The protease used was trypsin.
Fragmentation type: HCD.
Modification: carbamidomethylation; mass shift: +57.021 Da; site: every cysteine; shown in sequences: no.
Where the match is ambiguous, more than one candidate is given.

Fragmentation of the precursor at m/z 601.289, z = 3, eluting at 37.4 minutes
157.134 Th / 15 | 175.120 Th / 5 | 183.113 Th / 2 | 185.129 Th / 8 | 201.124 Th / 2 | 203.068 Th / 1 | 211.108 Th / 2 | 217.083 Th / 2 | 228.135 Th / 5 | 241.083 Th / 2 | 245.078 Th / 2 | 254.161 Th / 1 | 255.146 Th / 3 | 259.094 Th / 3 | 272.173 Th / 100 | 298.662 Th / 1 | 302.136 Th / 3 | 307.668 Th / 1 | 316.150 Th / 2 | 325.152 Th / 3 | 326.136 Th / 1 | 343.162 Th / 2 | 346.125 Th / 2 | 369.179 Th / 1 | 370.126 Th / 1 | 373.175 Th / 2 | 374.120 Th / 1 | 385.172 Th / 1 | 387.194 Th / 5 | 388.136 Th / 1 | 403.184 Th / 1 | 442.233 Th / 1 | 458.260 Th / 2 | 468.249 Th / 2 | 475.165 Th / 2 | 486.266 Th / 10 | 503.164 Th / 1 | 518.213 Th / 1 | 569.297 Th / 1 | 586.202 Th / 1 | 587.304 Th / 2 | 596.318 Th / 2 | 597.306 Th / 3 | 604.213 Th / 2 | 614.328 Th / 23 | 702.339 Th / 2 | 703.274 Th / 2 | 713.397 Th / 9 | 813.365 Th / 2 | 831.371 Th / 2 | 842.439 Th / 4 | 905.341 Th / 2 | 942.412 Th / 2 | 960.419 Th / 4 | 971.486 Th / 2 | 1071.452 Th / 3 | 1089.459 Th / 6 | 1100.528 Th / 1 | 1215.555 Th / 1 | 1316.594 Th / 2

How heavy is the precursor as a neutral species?
That works out to 1800.845 Da: (m/z − 1.00728) × 3.

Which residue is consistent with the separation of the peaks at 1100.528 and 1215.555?
The residue mass of aspartate (D) is 115.027, which matches the gap of 115.027.

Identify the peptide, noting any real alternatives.
#1 ALSDVTDEEEVQVDPR [0.99]

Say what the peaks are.
272.17: y2; 614.33: y5; 157.13: a2; 486.27: y4; 713.40: y6; 185.13: b2; 1089.46: b10; 175.12: y1; 387.19: b4; 228.14: int(VQ); 842.44: y7; 960.42: b9; 259.09: int(EE); 302.14: int(SDV); 1071.45: b10-H2O; 597.31: y5-NH3; 255.15: y2-NH3; 971.49: y8; 831.37: b8; 241.08: int(EE-H2O); 183.11: int(LS-H2O); 217.08: int(TD); 942.41: b9-H2O; 813.37: b8-H2O; 346.13: int(TDE); 245.08: int(DE); 702.34: b7; 343.16: int(QVD); 316.15: int(LSD); 201.12: int(LS); 468.25: b5-H2O; 1316.59: b12; 596.32: y5-H2O; 587.30: b6; 369.18: b4-H2O; 403.18: int(SDVT); 569.30: b6-H2O; 370.13: int(EEE-H2O); 503.16: int(DEEE); 388.14: int(EEE); 307.67: y5^2; 1100.53: y9; 1215.56: y10; 374.12: int(DEE); 254.16: y2-H2O; 298.66: y5-H2O^2; 203.07: int(SD); 442.23: int(VQVD)

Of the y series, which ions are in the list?
y1, y2, y4, y5, y6, y7, y8, y9 and y10.

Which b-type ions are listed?
b2, b4, b6, b7, b8, b9, b10 and b12.